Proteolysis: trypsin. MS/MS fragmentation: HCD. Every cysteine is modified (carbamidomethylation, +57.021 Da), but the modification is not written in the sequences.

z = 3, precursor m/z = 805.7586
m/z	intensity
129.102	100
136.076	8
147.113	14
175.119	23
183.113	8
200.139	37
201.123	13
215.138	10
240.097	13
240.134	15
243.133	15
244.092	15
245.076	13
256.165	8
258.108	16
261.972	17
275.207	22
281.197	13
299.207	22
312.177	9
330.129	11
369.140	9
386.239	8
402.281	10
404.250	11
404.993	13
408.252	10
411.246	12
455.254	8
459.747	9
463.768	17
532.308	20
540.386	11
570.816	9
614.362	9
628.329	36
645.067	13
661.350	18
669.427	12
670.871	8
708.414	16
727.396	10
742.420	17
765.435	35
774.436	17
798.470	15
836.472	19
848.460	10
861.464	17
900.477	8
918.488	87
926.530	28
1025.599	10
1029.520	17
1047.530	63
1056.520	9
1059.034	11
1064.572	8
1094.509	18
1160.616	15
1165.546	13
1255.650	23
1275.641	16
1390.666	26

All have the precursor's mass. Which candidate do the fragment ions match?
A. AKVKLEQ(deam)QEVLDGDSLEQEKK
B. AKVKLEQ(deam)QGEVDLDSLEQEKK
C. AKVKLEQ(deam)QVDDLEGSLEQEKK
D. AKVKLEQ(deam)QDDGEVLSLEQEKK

C (AKVKLEQ(deam)QVDDLEGSLEQEKK).

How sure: 90%
Could also be: AKVKLEQQ(deam)VDDLEGSLEQEKK	5%
Annotated peaks for the first candidate: 129.10 -> y1-H2O | 147.11 -> y1 | 183.11 -> b2-NH3 | 200.14 -> b2 | 201.12 -> internal-SL | 215.14 -> internal-LE-CO | 243.13 -> internal-LE | 258.11 -> internal-Q(deam)Q | 275.21 -> y2 | 281.20 -> b3-H2O | 299.21 -> b3 | 330.13 -> internal-VDD | 386.24 -> y3-H2O | 404.25 -> y3 | 455.25 -> b8-NH3²⁺ | 459.75 -> y8²⁺ | 463.77 -> b8²⁺ | 532.31 -> y4 | 540.39 -> b5 | 570.82 -> b10²⁺ | 628.33 -> b11²⁺ | 661.35 -> y5 | 669.43 -> b6 | 774.44 -> y6 | 798.47 -> b7 | 861.46 -> y7 | 900.48 -> y8-H2O | 918.49 -> y8 | 926.53 -> b8 | 1025.60 -> b9 | 1029.52 -> y9-H2O | 1047.53 -> y9 | 1059.03 -> y18²⁺ | 1160.62 -> y10 | 1255.65 -> b11 | 1275.64 -> y11 | 1390.67 -> y12